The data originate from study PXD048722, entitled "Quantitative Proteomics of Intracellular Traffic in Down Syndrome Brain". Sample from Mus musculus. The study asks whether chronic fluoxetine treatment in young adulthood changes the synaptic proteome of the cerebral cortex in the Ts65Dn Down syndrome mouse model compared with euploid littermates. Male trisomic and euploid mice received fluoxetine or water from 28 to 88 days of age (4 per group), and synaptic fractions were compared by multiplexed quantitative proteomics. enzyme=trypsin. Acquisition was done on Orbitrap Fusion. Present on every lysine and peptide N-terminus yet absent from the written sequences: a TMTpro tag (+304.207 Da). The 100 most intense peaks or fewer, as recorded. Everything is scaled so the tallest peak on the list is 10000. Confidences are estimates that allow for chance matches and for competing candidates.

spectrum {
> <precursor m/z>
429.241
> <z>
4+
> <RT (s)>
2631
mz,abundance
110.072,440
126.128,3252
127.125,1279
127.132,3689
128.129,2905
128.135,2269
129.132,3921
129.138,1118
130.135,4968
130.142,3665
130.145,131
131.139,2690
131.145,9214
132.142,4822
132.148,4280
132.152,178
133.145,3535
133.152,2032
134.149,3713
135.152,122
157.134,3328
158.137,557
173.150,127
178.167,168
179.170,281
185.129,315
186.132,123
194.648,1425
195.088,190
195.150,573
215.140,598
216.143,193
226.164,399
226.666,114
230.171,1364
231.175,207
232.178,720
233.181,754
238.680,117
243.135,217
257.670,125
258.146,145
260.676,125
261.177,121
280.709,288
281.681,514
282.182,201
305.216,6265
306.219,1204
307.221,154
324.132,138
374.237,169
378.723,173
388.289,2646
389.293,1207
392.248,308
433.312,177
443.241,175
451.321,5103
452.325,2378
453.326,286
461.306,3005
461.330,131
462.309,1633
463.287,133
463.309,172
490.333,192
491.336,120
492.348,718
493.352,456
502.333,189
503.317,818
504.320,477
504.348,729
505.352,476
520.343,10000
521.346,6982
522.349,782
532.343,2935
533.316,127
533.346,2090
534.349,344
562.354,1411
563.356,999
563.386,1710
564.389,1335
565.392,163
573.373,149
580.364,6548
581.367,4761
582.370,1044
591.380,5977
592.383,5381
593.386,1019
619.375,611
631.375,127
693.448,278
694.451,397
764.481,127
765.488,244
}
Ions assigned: 451.321 y1 +K, 226.164 y1++, 392.248 b1 +S, 463.287 b2 +A, 562.354 b3 +V, 619.375 b4 +G, 378.723 b5++ +H, 443.241 b6++ +E, 433.312 y1-H2O, 520.343 y2-H2O, 260.676 y2-H2O++, 591.380 a4, 324.132 internal GHE, 110.072 H immonium, 305.216 whole tag, 126.128 reporter ion, 127.125 reporter ion, 127.132 reporter ion, 128.129 reporter ion, 128.135 reporter ion, 129.132 reporter ion, 129.138 reporter ion, 130.135 reporter ion, 130.142 reporter ion, 130.145 reporter ion, 131.139 reporter ion, 131.145 reporter ion, 132.142 reporter ion, 132.148 reporter ion, 132.152 reporter ion, 133.145 reporter ion, 133.152 reporter ion, 134.149 reporter ion, 135.152 reporter ion, 226.666 y1++ isotope, 306.219 whole tag isotope, 307.221 whole tag 2nd isotope, 452.325 y1 isotope, 453.326 y1 2nd isotope, 521.346 y2-H2O isotope, 522.349 y2-H2O 2nd isotope, 563.356 b3 isotope
Proposed sequence: SAVGHEYQSK 0.99
Explained intensity: 65% | Bond coverage: 7 of 9 | Order not fixed by the main ion series: Y7-S9